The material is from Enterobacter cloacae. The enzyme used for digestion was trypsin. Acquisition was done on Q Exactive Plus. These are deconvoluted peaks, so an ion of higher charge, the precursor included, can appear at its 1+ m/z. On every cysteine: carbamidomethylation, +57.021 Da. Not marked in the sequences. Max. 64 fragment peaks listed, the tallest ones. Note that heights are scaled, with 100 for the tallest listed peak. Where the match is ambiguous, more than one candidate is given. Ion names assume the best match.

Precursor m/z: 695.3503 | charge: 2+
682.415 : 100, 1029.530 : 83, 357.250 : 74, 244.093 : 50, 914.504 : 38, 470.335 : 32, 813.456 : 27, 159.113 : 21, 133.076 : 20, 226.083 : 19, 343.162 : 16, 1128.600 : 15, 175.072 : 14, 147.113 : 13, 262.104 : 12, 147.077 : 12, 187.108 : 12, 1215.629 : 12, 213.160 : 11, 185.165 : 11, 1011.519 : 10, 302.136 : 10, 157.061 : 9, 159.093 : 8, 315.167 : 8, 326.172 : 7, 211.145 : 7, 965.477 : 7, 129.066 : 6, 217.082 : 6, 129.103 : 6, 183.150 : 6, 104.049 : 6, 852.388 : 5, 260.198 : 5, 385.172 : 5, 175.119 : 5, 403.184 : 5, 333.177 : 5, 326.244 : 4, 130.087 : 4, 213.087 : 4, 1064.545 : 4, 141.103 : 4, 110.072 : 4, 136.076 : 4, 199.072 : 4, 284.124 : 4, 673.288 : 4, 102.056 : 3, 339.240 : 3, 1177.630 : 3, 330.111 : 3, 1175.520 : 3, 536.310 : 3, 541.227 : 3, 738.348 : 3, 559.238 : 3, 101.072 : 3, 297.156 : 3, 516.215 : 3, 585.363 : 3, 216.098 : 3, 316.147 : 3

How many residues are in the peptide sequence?
It has 13 residues.

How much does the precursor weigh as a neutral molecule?
Mass (neutral) 1388.686 Da, computed as (m/z − 1.00728) × 2.

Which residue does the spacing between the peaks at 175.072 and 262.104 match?
The peaks are 87.032 apart, matching serine (S) with residue mass 87.032.

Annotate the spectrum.
147.113 y1, 260.198 y2, 357.250 y3, 470.335 y4, 585.363 y5, 682.415 y6, 813.456 y7, 914.504 y8, 1029.530 y9, 1128.600 y10, 1215.629 y11, 175.072 b2, 262.104 b3, 129.103 y1-18, 130.087 y1-17, 339.240 y3-18, 1011.519 y9-18, 157.061 b2-18, 244.093 b3-18, 343.162 b4-18, 559.238 b6-18, 147.077 a2, 159.113 internal SV-28, 183.150 internal LP-28, 187.108 internal SV, 199.072 internal DT-18, 211.145 internal LP, 213.087 internal PD, 217.082 internal DT, 284.124 internal SVD-18, 302.136 internal SVD, 326.172 internal PDL, 403.184 internal SVDT, 536.310 internal PDLPL

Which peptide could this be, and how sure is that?
1. SSSVDTMPDLPLK - 99%

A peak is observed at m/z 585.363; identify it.
That's y5 at m/z 585.363, in other words the last 5 residues (DLPLK), charge 1+.